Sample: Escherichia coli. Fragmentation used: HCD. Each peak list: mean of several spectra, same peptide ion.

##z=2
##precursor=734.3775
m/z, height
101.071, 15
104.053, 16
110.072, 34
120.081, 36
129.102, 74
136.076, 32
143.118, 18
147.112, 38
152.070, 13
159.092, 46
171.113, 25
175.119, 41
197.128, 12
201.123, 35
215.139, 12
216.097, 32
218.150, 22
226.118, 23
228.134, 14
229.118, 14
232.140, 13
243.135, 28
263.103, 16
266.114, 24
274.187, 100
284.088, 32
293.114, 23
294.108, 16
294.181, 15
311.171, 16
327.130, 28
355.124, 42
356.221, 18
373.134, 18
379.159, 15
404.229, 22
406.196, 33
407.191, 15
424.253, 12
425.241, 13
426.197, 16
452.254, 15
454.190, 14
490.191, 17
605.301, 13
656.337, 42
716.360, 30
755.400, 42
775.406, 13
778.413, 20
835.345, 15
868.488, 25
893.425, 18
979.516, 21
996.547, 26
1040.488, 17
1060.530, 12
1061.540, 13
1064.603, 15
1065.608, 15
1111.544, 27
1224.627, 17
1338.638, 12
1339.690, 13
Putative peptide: KN[Deamidated]LAFDELFDVR
Confidence: 99%
Modified residues: deamidation on N2; Cleavages seen: 6 of 11; From protein: GTP pyrophosphokinase (relA, P0AG20); Taxon: Escherichia coli
What each peak is: y1 = 175.119, y2 = 274.187, y6 = 778.413, y7 = 893.425, y9 = 1111.544, y10 = 1224.627, b2-H2O = 226.118, b9-H2O = 1061.540, imm F = 120.081
Probable co-eluting peptide: EGDAVQLVGFGTFK, 2+, precursor 734.38. Ions: y1 = 147.112, y2 = 294.181, b4 = 373.134, y4 = 452.254, y6 = 656.337, y7 = 755.400, y8 = 868.488, y9 = 996.547